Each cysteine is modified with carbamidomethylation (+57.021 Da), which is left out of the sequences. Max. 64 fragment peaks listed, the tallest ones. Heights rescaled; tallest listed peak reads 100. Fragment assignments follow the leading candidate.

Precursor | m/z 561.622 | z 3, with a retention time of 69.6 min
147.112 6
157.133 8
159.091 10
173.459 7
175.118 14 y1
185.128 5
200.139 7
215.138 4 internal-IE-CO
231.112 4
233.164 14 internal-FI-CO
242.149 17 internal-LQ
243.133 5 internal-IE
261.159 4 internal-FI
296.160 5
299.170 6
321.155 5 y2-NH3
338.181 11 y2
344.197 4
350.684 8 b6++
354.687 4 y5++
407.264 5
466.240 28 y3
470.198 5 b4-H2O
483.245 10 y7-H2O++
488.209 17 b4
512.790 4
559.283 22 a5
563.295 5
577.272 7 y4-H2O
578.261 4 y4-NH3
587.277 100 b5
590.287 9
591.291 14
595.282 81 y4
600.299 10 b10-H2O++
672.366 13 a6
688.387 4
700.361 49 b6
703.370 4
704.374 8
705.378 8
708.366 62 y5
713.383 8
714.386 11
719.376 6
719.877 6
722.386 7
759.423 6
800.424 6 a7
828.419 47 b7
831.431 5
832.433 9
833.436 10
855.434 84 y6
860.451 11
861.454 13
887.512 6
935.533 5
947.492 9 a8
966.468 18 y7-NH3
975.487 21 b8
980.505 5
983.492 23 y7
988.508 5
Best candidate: RDESVLQFIEQYR (very high)
PTMs: none; Elemental formula: C74H115N21O24; Bond coverage: 9 of 12

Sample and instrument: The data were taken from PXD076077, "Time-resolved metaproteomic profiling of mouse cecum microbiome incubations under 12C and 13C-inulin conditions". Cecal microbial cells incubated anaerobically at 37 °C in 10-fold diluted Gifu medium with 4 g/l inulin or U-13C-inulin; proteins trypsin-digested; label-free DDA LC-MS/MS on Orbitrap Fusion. The protease used was trypsin. Mass spectrometer Orbitrap Fusion, fragmentation HCD.